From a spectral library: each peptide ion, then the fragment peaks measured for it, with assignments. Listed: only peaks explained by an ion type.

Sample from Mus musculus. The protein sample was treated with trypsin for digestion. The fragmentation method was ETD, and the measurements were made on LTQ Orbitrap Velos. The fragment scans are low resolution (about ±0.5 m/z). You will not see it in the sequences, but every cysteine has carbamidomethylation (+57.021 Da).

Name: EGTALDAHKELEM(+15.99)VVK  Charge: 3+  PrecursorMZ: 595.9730
476.25 73 z4
489.40 96 c5
604.40 69 c6
718.44 58 z6
742.04 78 z13(2+)
792.45 47 z14(2+)
812.30 79 c8
820.97 49 z15(2+)
940.45 74 c9
975.57 100 z8
1298.82 36 z11
1311.75 80 c12
1458.69 65 c13
Posterior probability: 99%